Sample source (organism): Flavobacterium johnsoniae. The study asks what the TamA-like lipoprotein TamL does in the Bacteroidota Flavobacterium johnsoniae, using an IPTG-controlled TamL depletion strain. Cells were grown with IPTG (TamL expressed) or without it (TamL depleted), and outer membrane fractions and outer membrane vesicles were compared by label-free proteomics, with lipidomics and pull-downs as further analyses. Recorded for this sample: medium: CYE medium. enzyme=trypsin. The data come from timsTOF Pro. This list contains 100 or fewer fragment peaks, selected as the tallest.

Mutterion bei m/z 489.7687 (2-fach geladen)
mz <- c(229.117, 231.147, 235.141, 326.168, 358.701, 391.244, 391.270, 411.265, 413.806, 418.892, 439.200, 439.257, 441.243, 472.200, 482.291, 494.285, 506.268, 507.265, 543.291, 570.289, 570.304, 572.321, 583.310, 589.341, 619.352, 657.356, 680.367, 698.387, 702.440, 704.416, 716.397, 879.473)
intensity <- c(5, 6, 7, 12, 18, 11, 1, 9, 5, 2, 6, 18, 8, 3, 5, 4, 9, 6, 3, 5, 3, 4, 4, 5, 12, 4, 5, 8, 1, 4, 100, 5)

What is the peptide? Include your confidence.
VYPLDLMK
ID confidence: 0.99

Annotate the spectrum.
y3 391.244
y4 506.268
y5 619.352
y6 716.397
y6^2 358.701
y7 879.473
y6-18 698.387
b5-18 570.289
a2 235.141
internal PLDL 439.257
internal PLDLM 570.304